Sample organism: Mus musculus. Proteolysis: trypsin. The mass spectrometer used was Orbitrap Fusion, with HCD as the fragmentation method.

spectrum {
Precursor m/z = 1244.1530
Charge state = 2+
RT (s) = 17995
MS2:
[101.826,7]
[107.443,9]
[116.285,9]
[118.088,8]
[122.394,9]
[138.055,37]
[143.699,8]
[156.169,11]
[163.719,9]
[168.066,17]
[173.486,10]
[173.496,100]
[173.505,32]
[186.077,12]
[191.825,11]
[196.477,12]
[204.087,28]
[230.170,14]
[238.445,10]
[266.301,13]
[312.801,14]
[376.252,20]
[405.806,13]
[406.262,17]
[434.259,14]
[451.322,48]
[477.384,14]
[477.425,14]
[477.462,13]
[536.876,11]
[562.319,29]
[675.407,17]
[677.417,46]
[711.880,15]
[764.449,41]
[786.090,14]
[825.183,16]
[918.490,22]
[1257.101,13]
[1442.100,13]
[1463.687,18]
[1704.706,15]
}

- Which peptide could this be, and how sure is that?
  1) [+304.2071]-EQLQDMGLEDLFSPEK[+304.2071] (0.99)

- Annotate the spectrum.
  406.262 -> a1; 434.259 -> b1; 451.322 -> y1; 562.319 -> b2; 675.407 -> b3; 677.417 -> y3; 764.449 -> y4; 918.490 -> b5